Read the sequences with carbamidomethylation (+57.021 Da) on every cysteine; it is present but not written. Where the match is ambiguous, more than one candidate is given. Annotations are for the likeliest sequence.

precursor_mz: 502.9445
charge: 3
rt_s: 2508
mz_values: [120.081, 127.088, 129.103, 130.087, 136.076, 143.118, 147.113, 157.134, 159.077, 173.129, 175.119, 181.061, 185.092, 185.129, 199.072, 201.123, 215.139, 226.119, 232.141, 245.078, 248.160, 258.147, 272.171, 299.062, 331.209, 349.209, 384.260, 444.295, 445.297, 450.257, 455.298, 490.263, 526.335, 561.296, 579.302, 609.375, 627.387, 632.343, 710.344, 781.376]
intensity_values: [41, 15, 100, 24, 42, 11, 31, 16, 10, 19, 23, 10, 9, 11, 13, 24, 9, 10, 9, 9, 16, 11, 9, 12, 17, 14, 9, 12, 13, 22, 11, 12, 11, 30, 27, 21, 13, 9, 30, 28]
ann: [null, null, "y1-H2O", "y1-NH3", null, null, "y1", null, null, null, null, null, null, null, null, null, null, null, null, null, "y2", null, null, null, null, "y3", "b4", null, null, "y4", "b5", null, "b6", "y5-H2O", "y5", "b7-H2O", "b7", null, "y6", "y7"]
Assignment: AKLAAATVAMETTTK, probability 99%
PTMs: none; Theoretical neutral mass: 1505.8123 Da; Matched intensity: 51%; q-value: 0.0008; Precursor neutral mass: 1505.812 Da

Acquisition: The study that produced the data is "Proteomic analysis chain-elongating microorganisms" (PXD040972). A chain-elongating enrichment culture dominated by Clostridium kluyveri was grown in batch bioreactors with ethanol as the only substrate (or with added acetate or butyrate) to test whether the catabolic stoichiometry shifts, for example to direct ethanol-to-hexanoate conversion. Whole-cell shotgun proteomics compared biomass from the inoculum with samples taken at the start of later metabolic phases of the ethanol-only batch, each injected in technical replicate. Experimental condition: organism: Clostridium kluyveri-dominated enrichment culture; material: cell pellet; medium: mineral medium. Protein cleavage by trypsin. How were the spectra acquired? On Q Exactive, using HCD.